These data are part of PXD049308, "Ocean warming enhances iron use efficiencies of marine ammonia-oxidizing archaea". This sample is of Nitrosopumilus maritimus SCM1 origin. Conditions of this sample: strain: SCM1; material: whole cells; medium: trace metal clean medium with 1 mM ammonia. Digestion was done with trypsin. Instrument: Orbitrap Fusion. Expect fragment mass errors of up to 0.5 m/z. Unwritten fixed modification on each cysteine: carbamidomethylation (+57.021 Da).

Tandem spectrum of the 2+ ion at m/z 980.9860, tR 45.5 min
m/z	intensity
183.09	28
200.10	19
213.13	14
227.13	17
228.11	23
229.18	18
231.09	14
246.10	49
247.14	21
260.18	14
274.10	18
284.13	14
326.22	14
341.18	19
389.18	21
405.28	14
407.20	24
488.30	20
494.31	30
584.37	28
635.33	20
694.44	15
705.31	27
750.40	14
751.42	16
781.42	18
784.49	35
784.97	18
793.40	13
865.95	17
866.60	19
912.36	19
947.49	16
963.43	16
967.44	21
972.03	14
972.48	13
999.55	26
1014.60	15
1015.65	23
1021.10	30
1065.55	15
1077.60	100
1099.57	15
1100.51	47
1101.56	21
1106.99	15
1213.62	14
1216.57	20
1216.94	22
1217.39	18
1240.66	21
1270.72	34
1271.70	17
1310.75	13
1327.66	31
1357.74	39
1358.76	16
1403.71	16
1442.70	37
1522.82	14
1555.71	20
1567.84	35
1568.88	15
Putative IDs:
- ETYPLSGITSMSGTLFEK - confident, 99%
PTMs: none
Calculated monoisotopic mass: 1959.9499 Da
Matched intensity: 30%
Bonds covered: 10 of 17
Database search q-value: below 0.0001
Source protein: DUF3139 domain-containing protein (Nmar_1459, A9A3U3)
Taxon: Nitrosopumilus maritimus
Matched peaks:
| m/z | ion |
|---|---|
| 213.13 | b2-18 |
| 231.09 | b2 |
| 405.28 | y3-18 |
| 694.44 | y6 |
| 781.42 | y7 |
| 784.49 | y15^2 |
| 865.95 | y16^2 |
| 912.36 | y8 |
| 972.03 | p-18^2 |
| 999.55 | y9 |
| 1100.51 | y10 |
| 1101.56 | y10 M+1 |
| 1213.62 | y11 |
| 1270.72 | y12 |
| 1271.70 | y12 M+1 |
| 1357.74 | y13 |
| 1358.76 | y13 M+1 |
| 1567.84 | y15 |
| 1568.88 | y15 M+1 |